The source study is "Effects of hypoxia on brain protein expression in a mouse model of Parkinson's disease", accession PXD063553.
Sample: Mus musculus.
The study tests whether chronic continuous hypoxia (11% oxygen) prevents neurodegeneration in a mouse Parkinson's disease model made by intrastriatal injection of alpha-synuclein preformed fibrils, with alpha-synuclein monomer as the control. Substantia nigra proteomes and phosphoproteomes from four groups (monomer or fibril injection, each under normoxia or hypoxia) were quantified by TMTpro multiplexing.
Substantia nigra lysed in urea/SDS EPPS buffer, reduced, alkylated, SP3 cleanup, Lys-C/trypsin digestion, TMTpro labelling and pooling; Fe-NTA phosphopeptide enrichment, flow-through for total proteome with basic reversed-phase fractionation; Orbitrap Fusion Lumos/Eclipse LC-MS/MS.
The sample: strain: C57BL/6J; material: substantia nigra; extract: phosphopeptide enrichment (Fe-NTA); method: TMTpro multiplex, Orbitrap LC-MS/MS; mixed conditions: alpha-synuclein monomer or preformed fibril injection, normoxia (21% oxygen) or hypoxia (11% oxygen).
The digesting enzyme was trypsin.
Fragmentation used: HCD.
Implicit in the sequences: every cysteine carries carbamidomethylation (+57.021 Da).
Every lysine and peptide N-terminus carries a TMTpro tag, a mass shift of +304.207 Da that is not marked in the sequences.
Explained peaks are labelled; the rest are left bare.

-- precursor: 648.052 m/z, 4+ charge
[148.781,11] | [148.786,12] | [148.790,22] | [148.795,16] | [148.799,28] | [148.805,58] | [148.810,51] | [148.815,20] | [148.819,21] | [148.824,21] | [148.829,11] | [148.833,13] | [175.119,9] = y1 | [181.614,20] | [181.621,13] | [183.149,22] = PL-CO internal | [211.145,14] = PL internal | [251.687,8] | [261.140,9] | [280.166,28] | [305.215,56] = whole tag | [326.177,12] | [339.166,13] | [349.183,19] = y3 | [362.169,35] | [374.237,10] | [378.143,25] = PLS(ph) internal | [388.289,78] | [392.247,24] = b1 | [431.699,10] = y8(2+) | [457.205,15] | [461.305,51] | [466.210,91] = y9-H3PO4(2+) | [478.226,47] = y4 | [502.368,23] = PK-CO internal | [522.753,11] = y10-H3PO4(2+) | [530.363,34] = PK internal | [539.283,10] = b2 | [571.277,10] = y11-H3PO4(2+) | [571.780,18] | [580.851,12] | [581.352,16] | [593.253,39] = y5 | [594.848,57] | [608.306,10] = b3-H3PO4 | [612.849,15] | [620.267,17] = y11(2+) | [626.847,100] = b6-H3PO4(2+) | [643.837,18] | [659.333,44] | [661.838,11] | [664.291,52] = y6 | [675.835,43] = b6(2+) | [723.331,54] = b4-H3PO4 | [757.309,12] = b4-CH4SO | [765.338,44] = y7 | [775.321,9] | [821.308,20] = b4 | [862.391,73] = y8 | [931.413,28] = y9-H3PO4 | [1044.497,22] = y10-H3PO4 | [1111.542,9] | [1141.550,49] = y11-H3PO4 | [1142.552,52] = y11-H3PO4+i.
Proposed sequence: SM(ox)S(ph)DPKPLS(ph)PTADESSR
Certainty: 0.95
Next best: S(ph)M(ox)SDPKPLS(ph)PTADESSR (confidence 0.05)
The site of the modification is ambiguous.
Modified residues: oxidation on M2, phosphorylation on S3 and phosphorylation on S9
Calculated monoisotopic mass: 2588.1728 Da
Matched intensity: 56%
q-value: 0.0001
From protein: Protein piccolo (Pclo, Q9QYX7)
Location: 3608-3624
Neutral mass: 2588.179 Da
Order not shown by the fragments: S3-D4, P5-K6, P7-S9